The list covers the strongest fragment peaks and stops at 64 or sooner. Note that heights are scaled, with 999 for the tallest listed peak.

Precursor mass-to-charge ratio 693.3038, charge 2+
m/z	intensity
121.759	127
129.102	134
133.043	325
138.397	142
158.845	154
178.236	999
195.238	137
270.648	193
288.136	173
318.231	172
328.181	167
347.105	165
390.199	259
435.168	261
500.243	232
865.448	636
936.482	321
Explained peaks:
y(1)-H2O: 129.102
imm C(cam): 133.043
internal-C(+57.02)DA: 347.105
y(3): 390.199
y(4)-H2O: 500.243
y(7): 865.448
y(8): 936.482
Leading candidate: SSC(+57.02)DASFLQNEK
Probability correct: 90%
Cleavages seen: 3 of 11
Source protein: Uncharacterized protein LOC113508755 (LOC113508755, A0A7E5X536)
Position in protein: 223-234
Organism: Trichoplusia ni
Neutral mass: 1384.593 Da

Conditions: Species listed for the study: Spodoptera frugiperda and Trichoplusia ni. Sample details: strain: High Five; material: cells; extract: tryptic peptides, high pH reversed-phase prefractionated; method: MaxQuant Andromeda peak list, HCD FTMS. Digest: trypsin. Where isotope peaks gave a fragment's charge, it was converted to its singly charged m/z.